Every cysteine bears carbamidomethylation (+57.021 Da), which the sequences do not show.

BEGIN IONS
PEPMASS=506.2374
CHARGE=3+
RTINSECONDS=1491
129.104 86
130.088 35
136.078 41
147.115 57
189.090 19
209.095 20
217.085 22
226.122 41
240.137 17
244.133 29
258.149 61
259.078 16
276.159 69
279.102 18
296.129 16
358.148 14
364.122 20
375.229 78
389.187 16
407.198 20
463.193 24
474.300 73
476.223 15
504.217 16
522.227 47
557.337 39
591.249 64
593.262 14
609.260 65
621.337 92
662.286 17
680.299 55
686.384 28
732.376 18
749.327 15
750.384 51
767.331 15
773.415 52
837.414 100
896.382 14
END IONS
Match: DKYDSASEM(ox)VVEK, probability 0.99
Mods: oxidation on M9; Mass error: +9.3 ppm; Intensity explained: 94%; Bond coverage: 11 of 12; Observed mass: 1515.690 Da
Fragment annotation: y1-H2O = 129.104 | y1-NH3 = 130.088 | immonium Y = 136.078 | y1 = 147.115 | int SE-CO = 189.090 | int SE = 217.085 | b2-H2O = 226.122 | b2 = 244.133 | y2-H2O = 258.149 | y2 = 276.159 | int YD = 279.102 | b5-H2O++ = 296.129 | int SEM(ox) = 364.122 | y3 = 375.229 | b3-H2O = 389.187 | b3 = 407.198 | int SEM(ox)V = 463.193 | y4 = 474.300 | b4-H2O = 504.217 | b4 = 522.227 | y5-CH4SO = 557.337 | b5-H2O = 591.249 | b5 = 609.260 | y5 = 621.337 | b6-H2O = 662.286 | b6 = 680.299 | y6-CH4SO = 686.384 | y6-H2O = 732.376 | b7-H2O = 749.327 | y6 = 750.384 | b7 = 767.331 | y7-CH4SO = 773.415 | y7 = 837.414 | b8 = 896.382

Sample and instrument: The sample was taken from Homo sapiens. Enzyme used for proteolysis: trypsin. Tandem mass spectra were obtained by HCD.